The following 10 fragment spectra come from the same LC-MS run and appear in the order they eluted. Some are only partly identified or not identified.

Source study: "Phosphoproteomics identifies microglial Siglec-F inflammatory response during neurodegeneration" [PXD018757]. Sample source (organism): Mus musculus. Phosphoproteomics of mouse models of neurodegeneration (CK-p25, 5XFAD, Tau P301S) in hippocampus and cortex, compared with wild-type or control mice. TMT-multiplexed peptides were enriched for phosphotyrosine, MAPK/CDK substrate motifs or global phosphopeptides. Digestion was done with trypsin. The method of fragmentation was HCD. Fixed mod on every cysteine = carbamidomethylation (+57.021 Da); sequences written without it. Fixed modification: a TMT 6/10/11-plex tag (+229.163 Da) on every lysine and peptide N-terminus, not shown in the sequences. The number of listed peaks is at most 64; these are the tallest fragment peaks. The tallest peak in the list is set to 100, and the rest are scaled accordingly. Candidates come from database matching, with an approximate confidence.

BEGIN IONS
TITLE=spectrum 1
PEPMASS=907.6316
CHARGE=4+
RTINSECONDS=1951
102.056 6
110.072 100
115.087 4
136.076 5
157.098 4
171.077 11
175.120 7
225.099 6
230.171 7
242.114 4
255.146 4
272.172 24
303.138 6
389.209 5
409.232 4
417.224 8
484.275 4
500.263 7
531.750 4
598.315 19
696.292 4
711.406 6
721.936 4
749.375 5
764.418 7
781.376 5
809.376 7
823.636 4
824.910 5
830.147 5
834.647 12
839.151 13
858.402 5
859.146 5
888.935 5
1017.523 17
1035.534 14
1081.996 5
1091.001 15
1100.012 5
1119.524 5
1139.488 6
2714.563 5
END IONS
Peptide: ANS[Phospho]NLTLTDTEHENTET[Phospho]DHPSS[Phospho]LQNHPR (less likely, 10%) / ANS[Phospho]NLTLTDT[Phospho]EHENTETDHPSS[Phospho]LQNHPR (less likely, 10%) / ANS[Phospho]NLT[Phospho]LTDTEHENTETDHPSS[Phospho]LQNHPR (less likely, 10%) / ANS[Phospho]NLTLTDTEHENT[Phospho]ETDHPSS[Phospho]LQNHPR (less likely, 10%) / another sequence or form (about even, 60%)
Peak assignments (first sequence):
175.120	y1
272.172	y2
409.232	y3
764.418	y6
696.292	b4
809.376	b5
255.146	y2-NH3
417.224	y7-H3PO4++
1017.523	y9-H3PO4
484.275	b3-H3PO4
598.315	b4-H3PO4
711.406	b5-H3PO4
1139.488	b18-H3PO4++
102.056	Imm-E
110.072	Imm-H
230.171	cleaved tag

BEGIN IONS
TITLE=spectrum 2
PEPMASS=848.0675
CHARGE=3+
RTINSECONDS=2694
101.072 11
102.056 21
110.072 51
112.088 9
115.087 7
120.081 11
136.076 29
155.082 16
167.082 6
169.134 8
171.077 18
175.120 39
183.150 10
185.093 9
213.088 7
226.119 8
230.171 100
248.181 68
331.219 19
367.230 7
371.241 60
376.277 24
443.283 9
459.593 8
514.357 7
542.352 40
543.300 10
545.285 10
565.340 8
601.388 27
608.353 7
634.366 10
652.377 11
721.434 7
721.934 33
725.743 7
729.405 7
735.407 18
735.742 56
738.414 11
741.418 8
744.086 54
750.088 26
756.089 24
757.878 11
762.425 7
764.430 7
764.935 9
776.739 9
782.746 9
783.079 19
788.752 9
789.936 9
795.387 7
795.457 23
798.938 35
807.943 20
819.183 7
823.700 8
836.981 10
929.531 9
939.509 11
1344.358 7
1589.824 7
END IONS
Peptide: GVGVPSS[Phospho]PVRAPPDS[Phospho]PTT[Phospho]PVR (about even, 45%) / GVGVPS[Phospho]SPVRAPPDS[Phospho]PTT[Phospho]PVR (less likely, 25%) / GVGVPSS[Phospho]PVRAPPDS[Phospho]PT[Phospho]TPVR (less likely, 5%) / GVGVPSS[Phospho]PVRAPPDSPT[Phospho]T[Phospho]PVR (less likely, 5%) / another sequence or form (less likely, 20%)
Peak assignments (first sequence):
175.120	y1
371.241	y3
443.283	b3
542.352	b4
652.377	y6-H3PO4
795.457	b7-H3PO4
764.430	b14-H3PO4++
514.357	a4
112.088	Imm-R-NH3
230.171	cleaved tag
764.935	b14-H3PO4++ isotope

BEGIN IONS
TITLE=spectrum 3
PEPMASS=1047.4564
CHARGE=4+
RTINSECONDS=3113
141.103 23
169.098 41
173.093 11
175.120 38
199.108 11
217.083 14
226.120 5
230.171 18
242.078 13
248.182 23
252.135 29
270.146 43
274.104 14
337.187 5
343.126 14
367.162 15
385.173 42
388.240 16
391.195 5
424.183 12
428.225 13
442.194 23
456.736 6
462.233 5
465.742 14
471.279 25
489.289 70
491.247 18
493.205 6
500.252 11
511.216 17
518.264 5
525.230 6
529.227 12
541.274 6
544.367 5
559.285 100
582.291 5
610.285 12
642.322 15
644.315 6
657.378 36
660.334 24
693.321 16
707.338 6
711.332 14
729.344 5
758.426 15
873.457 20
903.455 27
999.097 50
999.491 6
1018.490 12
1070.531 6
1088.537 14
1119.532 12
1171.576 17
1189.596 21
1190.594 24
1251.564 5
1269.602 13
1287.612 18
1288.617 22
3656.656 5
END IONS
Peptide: SATPATDGSATPATDGS[Phospho]VT[Phospho]PATDGSIT[Phospho]PATDGSVTPATDR (less likely, 25%) / SATPATDGSATPAT[Phospho]DGSVT[Phospho]PATDGSIT[Phospho]PATDGSVTPATDR (less likely, 20%) / SATPATDGSATPATDGS[Phospho]VT[Phospho]PATDGS[Phospho]ITPATDGSVTPATDR (less likely, 5%) / SATPATDGSATPAT[Phospho]DGS[Phospho]VTPATDGSIT[Phospho]PATDGSVTPATDR (less likely, 5%) / another sequence or form (about even, 45%)
Peak assignments (first sequence):
175.120	y1
391.195	y3
462.233	y4
559.285	y5
660.334	y6
903.455	y9
1018.490	y10
1119.532	y11
1287.612	y13
644.315	y13++
388.240	b2
489.289	b3
657.378	b5
758.426	b6
873.457	b7
1088.537	b10
1189.596	b11
541.274	y5-H2O
642.322	y6-H2O
1269.602	y13-H2O
471.279	b3-H2O
999.491	b9-H2O
1070.531	b10-H2O
1171.576	b11-H2O
141.103	internal PA-CO
169.098	internal PA
173.093	internal AT
199.108	internal TP
217.083	internal TD
252.135	internal ATP-H2O
270.146	internal ATP
274.104	internal TDG
385.173	internal PATD
442.194	internal PATDG
529.227	internal PATDGS
230.171	cleaved tag
1190.594	b11 isotope
1288.617	y13 isotope

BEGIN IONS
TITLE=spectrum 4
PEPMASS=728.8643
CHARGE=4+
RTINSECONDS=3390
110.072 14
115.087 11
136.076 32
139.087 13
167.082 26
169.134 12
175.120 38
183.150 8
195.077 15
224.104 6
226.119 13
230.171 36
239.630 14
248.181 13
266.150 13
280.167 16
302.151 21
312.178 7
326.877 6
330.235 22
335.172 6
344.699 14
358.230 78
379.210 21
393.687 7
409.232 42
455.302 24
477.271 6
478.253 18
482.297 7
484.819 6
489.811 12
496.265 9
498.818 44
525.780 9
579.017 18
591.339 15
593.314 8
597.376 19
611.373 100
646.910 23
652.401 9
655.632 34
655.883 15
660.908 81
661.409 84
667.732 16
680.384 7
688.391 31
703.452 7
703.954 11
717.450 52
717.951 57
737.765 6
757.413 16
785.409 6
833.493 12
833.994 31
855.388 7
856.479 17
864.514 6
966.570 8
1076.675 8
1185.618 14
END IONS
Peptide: QPPKSPQVLYS[Phospho]PVS[Phospho]PLS[Phospho]PHR (more likely than not, 75%) / QPPKSPQVLY[Phospho]SPVS[Phospho]PLS[Phospho]PHR (less likely, 20%)
From protein: Protein bassoon (Bsn, O88737); Protein's organism: Mus musculus
Peak assignments (first sequence):
175.120	y1
312.178	y2
409.232	y3
393.687	y6++
358.230	b1
455.302	b4++
498.818	b5++
611.373	b7++
660.908	b8++
717.450	b9++
478.253	y4-H3PO4
239.630	y4-H3PO4++
591.339	y5-H3PO4
688.391	y6-H3PO4
344.699	y6-H3PO4++
855.388	y7-H3PO4
489.811	b5-H2O++
652.401	b8-NH3++
833.493	b11-H3PO4++
330.235	a1
226.119	internal PQ
864.514	internal PPKSPQ
110.072	Imm-H
136.076	Imm-Y
230.171	cleaved tag
661.409	b8++ isotope
717.951	b9++ isotope

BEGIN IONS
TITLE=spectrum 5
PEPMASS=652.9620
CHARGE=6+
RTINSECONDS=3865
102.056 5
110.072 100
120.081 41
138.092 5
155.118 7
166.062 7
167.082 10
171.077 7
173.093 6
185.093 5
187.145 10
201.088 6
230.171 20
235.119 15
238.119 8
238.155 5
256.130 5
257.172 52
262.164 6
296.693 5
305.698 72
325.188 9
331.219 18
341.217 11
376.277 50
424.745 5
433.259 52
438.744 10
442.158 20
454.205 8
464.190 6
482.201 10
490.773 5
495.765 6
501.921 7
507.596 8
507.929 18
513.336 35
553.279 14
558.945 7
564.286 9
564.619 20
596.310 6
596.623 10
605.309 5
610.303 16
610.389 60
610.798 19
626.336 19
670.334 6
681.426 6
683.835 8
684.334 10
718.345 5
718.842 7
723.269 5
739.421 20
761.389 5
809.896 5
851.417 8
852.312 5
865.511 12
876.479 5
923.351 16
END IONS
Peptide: TPS[Phospho]ELHNDNFSLS[Phospho]TIAEGS[Phospho]HPNDDPSAPHK (less likely, 20%) / TPS[Phospho]ELHNDNFS[Phospho]LS[Phospho]TIAEGSHPNDDPSAPHK (less likely, 15%) / TPS[Phospho]ELHNDNFSLS[Phospho]T[Phospho]IAEGSHPNDDPSAPHK (less likely, 15%) / TPS[Phospho]ELHNDNFS[Phospho]LSTIAEGS[Phospho]HPNDDPSAPHK (less likely, 15%) / another sequence or form (less likely, 35%)
Peak assignments (first sequence):
376.277	y1
513.336	y2
257.172	y2++
610.389	y3
305.698	y3++
681.426	y4
341.217	y4++
865.511	y6
433.259	y6++
490.773	y7++
605.309	y9++
331.219	b1
424.745	y6-NH3++
626.336	b4-H3PO4
739.421	b5-H3PO4
876.479	b6-H3PO4
438.744	b6-H3PO4++
495.765	b7-H3PO4++
553.279	b8-H3PO4++
610.303	b9-H3PO4++
683.835	b10-H3PO4++
167.082	internal PS-H2O
173.093	internal AE-CO
185.093	internal PS
201.088	internal AE
235.119	internal HP
238.119	internal PSA-H2O
256.130	internal PSA
442.158	internal PNDD
464.190	internal HPND
102.056	Imm-E
110.072	Imm-H
120.081	Imm-F
230.171	cleaved tag
684.334	b10-H3PO4++ isotope

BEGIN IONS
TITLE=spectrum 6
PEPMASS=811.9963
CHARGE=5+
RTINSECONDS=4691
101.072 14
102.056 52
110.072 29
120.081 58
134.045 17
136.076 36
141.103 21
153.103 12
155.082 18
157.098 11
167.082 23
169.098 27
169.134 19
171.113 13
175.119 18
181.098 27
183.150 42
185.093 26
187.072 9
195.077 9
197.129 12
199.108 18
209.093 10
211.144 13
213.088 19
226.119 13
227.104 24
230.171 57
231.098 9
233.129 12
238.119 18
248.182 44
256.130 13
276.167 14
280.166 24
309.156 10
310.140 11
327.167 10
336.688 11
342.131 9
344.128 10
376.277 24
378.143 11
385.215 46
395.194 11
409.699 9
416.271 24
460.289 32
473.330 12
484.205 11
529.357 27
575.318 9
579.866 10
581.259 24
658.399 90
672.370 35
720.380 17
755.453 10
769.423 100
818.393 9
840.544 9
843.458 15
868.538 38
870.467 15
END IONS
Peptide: SVIEPLPVT[Phospho]PTRDVATS[Phospho]PIS[Phospho]PTENNTTPPDALTR (less likely, 20%) / SVIEPLPVT[Phospho]PTRDVATS[Phospho]PISPTENNT[Phospho]TPPDALTR (less likely, 5%) / SVIEPLPVT[Phospho]PTRDVATSPIS[Phospho]PTENNT[Phospho]TPPDALTR (less likely, 5%) / SVIEPLPVT[Phospho]PTRDVAT[Phospho]S[Phospho]PISPTENNTTPPDALTR (less likely, 5%) / another sequence or form (more likely than not, 65%)
Peak assignments (first sequence):
175.119	y1
276.167	y2
460.289	y4
575.318	y5
672.370	y6
336.688	y6++
769.423	y7
385.215	y7++
870.467	y8
416.271	b2
529.357	b3
658.399	b4
755.453	b5
868.538	b6
840.544	a6
310.140	internal PPD
378.143	internal PVT[Phospho]
102.056	Imm-E
230.171	cleaved tag

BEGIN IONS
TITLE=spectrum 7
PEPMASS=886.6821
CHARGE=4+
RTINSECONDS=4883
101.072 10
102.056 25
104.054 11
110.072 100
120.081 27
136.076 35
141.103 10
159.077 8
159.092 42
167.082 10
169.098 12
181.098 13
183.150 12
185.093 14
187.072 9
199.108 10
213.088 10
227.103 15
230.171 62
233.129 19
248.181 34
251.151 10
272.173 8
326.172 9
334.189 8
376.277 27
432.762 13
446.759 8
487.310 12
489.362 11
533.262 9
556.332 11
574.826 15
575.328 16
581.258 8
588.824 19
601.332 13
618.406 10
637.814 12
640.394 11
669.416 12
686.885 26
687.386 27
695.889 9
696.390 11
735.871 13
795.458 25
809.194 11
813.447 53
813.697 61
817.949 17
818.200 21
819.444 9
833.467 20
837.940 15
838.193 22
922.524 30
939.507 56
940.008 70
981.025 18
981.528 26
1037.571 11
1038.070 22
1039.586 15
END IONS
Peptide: SGIS[Phospho]LGS[Phospho]PFHLT[Phospho]PDQEEKPFTSNK (highly likely, 85%) / another sequence or form (less likely, 15%)
Molecular formula: C140[13C]12H241N33[15N]3O54P3; Monoisotopic mass: 3542.6745 Da; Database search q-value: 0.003; From protein: Adenomatous polyposis coli protein (Apc, Q61315); Protein's organism: Mus musculus
Peak assignments:
376.277	y1
922.524	y6
640.394	y7++
833.467	y10++
939.507	y12++
487.310	b3
981.025	y13-H3PO4++
1037.571	y14-H3PO4++
556.332	b4-H3PO4
669.416	b5-H3PO4
637.814	b10-H3PO4++
101.072	Imm-Q
102.056	Imm-E
110.072	Imm-H
120.081	Imm-F
230.171	cleaved tag
940.008	y12++ isotope
981.528	y13-H3PO4++ isotope
1038.070	y14-H3PO4++ isotope

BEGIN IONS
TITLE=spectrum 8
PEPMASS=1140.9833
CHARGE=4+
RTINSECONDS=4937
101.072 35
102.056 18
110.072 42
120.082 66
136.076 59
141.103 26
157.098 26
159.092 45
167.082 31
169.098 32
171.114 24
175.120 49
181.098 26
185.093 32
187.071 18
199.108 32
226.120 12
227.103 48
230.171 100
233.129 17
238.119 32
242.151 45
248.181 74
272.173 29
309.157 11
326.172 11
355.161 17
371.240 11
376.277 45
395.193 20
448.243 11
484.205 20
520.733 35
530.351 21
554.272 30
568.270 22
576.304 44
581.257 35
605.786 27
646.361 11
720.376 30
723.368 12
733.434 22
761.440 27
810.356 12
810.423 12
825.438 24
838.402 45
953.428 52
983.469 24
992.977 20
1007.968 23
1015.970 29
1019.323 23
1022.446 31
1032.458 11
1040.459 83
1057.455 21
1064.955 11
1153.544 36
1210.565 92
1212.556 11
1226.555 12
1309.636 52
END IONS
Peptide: SMQFDDSIGVLQANSQGFT[Phospho]PPGMDRSS[Phospho]PDNS[Phospho]PVHGM[Oxidation]LR (less likely, 25%) / SMQFDDSIGVLQANS[Phospho]QGFT[Phospho]PPGMDRSSPDNS[Phospho]PVHGM[Oxidation]LR (less likely, 15%) / SMQFDDSIGVLQANSQGFT[Phospho]PPGMDRS[Phospho]SPDNS[Phospho]PVHGM[Oxidation]LR (less likely, 15%) / SMQFDDSIGVLQANSQGFTPPGMDRS[Phospho]S[Phospho]PDNS[Phospho]PVHGM[Oxidation]LR (less likely, 10%) / another sequence or form (less likely, 35%)
Peak assignments (first sequence):
175.120	y1
825.438	y7
448.243	b2
576.304	b3
723.368	b4
838.402	b5
953.428	b6
1040.459	b7
1153.544	b8
1210.565	b9
1309.636	b10
371.240	y3-CH4SO
238.119	y4-NH3++
761.440	y7-CH4SO
1022.446	b7-H2O
101.072	Imm-Q
110.072	Imm-H
120.082	Imm-F
230.171	cleaved tag

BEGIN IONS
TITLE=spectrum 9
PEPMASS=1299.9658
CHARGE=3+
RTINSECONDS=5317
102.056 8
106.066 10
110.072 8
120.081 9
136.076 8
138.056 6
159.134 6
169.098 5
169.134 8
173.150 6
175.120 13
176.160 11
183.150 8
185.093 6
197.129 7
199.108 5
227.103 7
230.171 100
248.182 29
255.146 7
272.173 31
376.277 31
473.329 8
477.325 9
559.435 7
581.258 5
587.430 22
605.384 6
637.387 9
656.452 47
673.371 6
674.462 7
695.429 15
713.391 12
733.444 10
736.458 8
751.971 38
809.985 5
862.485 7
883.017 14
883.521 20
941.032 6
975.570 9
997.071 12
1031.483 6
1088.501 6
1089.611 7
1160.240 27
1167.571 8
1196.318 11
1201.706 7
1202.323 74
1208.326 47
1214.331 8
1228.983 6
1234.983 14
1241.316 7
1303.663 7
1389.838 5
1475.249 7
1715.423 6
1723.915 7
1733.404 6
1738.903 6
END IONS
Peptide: KS[Phospho]PVFS[Phospho]DEDS[Phospho]DLDFDIGKLEQQTK (less likely, 25%) / another sequence or form (more likely than not, 75%)
Peak assignments:
376.277	y1
477.325	y2
605.384	y3
733.444	y4
862.485	y5
975.570	y6
695.429	y8++
751.971	y9++
883.017	y11++
997.071	y13++
587.430	b1
656.452	b2-H3PO4
559.435	a1
102.056	Imm-E
120.081	Imm-F
230.171	cleaved tag
883.521	y11++ isotope

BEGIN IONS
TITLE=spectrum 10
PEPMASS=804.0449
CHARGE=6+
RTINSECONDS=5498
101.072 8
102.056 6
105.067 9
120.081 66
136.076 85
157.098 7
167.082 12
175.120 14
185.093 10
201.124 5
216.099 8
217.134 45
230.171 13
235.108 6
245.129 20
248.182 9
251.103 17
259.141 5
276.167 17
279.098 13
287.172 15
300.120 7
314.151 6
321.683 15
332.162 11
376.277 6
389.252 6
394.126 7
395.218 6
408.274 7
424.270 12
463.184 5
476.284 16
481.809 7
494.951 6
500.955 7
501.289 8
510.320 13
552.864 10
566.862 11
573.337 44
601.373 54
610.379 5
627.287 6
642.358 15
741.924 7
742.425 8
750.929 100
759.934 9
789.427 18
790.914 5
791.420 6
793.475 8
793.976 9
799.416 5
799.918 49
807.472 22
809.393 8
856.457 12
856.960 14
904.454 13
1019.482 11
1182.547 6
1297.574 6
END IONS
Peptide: VKEFGIS[Phospho]PSDIPFS[Phospho]QGGGSRPDLSPSYDYDDFS[Phospho]PSITR (about even, 60%) / VKEFGISPS[Phospho]DIPFSQGGGSRPDLS[Phospho]PSYDYDDFS[Phospho]PSITR (less likely, 15%) / another sequence or form (less likely, 25%)
Peak assignments (first sequence):
175.120	y1
276.167	y2
389.252	y3
476.284	y4
573.337	y5
287.172	y5++
408.274	b3++
481.809	b4++
510.320	b5++
566.862	b6++
799.918	b10++
856.457	b11++
259.141	y2-NH3
642.358	y6-H3PO4
321.683	y6-H3PO4++
789.427	y7-H3PO4
395.218	y7-H3PO4++
904.454	y8-H3PO4
1019.482	y9-H3PO4
1182.547	y10-H3PO4
1297.574	y11-H3PO4
601.373	b7-H3PO4++
750.929	b10-H3PO4++
790.914	b10-H2O++
807.472	b11-H3PO4++
157.098	internal PS-CO
167.082	internal PS-H2O
185.093	internal PS
201.124	internal LS
217.134	internal PF-CO
245.129	internal PF
251.103	internal SY
279.098	internal YD
300.120	internal PSD
394.126	internal DYD
463.184	internal PSYD
101.072	Imm-Q
102.056	Imm-E
120.081	Imm-F
136.076	Imm-Y
230.171	cleaved tag
791.420	b10-H2O++ isotope
856.960	b11++ isotope